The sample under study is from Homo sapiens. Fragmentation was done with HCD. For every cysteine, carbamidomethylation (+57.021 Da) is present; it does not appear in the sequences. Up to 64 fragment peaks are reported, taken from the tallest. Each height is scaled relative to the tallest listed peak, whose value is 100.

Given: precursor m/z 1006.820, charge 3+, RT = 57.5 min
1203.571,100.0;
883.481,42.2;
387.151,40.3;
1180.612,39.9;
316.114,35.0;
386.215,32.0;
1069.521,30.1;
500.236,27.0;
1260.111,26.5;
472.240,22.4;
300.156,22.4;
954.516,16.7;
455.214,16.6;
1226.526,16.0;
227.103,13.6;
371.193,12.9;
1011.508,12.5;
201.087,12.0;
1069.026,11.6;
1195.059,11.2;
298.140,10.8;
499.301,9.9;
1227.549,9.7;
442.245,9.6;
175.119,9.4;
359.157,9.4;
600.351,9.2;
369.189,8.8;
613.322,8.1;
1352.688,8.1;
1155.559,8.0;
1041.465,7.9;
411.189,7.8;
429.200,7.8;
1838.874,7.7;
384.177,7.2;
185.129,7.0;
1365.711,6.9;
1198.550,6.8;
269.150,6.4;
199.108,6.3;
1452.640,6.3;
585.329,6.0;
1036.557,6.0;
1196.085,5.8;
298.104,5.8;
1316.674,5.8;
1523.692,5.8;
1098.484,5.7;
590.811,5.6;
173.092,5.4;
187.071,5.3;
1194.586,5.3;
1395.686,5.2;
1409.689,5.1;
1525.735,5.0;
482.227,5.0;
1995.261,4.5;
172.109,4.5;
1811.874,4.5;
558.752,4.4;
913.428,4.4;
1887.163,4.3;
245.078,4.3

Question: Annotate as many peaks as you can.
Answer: 175.119 -> y1, 386.215 -> y4, 499.301 -> y5, 600.351 -> y6, 883.481 -> y8, 442.245 -> y8²⁺, 954.516 -> y9, 1180.612 -> y11, 590.811 -> y11²⁺, 1011.508 -> y18²⁺, 1069.026 -> y19²⁺, 1203.571 -> y22²⁺, 1260.111 -> y23²⁺, 1409.689 -> y26²⁺, 201.087 -> b2, 316.114 -> b3, 387.151 -> b4, 500.236 -> b5, 613.322 -> b6, 1395.686 -> b13, 369.189 -> y4-NH3, 1195.059 -> y22-NH3²⁺, 298.104 -> b3-H2O, 482.227 -> b5-H2O, 173.092 -> a2, 359.157 -> a4, 472.240 -> a5, 585.329 -> a6, 185.129 -> int(AL), 187.071 -> int(DA), 199.108 -> int(PE-CO), 227.103 -> int(PE), 245.078 -> int(ED), 298.140 -> int(PEA), 300.156 -> int(DAL), 429.200 -> int(EDAL)

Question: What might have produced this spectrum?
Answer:
- AEDALLPGDDREIEEGQPEAPWTLPGGR, 99%

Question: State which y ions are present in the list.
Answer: y1, y4, y5, y6, y8, y9, y11, y18, y19, y22, y23 and y26.

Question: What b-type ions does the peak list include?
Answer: b2, b3, b4, b5, b6 and b13.

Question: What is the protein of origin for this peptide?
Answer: Protein scribble homolog (SCRIB, Q14160), residues 572 to 599.

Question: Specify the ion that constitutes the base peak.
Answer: Ion y22²⁺ is the peak at m/z 1203.571: the last 22 residues (PGDDREIEEGQPEAPWTLPGGR), charge 2+.